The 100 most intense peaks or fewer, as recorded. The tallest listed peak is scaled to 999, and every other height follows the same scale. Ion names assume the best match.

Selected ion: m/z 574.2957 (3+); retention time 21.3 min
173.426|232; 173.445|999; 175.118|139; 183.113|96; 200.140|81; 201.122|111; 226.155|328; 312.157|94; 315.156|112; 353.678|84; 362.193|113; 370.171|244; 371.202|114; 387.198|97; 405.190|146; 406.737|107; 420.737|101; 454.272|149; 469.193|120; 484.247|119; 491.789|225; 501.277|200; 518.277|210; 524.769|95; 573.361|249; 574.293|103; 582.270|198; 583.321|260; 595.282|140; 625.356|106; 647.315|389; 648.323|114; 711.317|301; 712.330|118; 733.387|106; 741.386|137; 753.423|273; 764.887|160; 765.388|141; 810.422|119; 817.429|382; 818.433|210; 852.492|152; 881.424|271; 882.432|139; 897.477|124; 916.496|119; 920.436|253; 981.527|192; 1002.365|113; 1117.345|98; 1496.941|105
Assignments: 175.12 (y1), 362.19 (b7-H2O^2), 370.17 (b4-NH3), 371.20 (b7^2), 387.20 (b4), 405.19 (y3-CH4SO), 420.74 (b8^2), 469.19 (y3), 484.25 (b5), 518.28 (y4-CH4SO), 574.29 (precursor^3), 582.27 (y4), 647.32 (y5-CH4SO), 648.32 (y5-CH4SO iso1), 711.32 (y5), 741.39 (b7), 764.89 (b14-H2O^2), 765.39 (b14-H2O^2 iso1), 881.42 (y7), 882.43 (y7 iso1), 897.48 (b9), 916.50 (y8-CH4SO)
First choice: KGSNPKEVGIELM[+15.9949]M[+15.9949]R
Probability correct: 99%
Bonds covered: 9 of 14
Taxon: Clostridioides difficile
Order not fixed by the main ion series: K1-N4, K6-E7

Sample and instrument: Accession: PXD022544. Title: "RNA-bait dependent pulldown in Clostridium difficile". This one is from Clostridioides difficile 630. Sample conditions: strain: 630; material: cell lysate; extract: RNA-bait pull-down eluate (streptavidin beads). Digestion of the proteins employed trypsin. Run on Orbitrap Fusion, fragmented with HCD.